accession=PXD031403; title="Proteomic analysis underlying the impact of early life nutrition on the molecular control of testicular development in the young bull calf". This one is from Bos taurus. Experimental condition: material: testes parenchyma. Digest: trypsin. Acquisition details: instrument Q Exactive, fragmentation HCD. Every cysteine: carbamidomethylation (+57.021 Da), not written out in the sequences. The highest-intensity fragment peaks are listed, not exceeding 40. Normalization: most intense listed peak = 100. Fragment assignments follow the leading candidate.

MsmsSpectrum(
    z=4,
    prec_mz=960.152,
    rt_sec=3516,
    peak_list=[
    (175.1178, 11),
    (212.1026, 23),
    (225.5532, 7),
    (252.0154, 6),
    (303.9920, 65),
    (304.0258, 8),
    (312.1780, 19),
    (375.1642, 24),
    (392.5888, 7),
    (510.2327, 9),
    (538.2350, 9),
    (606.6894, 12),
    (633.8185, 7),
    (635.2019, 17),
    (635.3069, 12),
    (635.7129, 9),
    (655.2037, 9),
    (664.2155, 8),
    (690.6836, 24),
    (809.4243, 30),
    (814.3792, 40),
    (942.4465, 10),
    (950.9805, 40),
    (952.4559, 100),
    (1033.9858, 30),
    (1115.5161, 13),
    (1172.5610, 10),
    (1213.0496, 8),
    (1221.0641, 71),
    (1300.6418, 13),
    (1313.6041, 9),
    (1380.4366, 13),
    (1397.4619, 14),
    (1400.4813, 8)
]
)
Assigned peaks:
| m/z | ion |
|---|---|
| 175.1178 | y1 |
| 212.1026 | PN internal |
| 312.1780 | y2 |
| 375.1642 | PNY internal |
| 635.3069 | y17(3+) |
| 809.4243 | y7 |
| 814.3792 | y21(3+) |
| 952.4559 | y17(2+) |
| 1033.9858 | y18(2+) |
| 1115.5161 | y19(2+) |
| 1221.0641 | y21(2+) |
| 1300.6418 | y11 |
| 1313.6041 | y24(2+) |
| 1380.4366 | b13-NH3 |
| 1397.4619 | b13 |
Peptide: DGPM(ox)CM(ox)MDNQGGAPNYYPNSFSAPEHQPSALEHR
Probability: 30%
Runners-up: DGPM(ox)CMM(ox)DNQGGAPNYYPNSFSAPEHQPSALEHR 30%; DGPMCM(ox)M(ox)DNQGGAPNYYPNSFSAPEHQPSALEHR 30%
Protein: Catalase (CAT, P00432)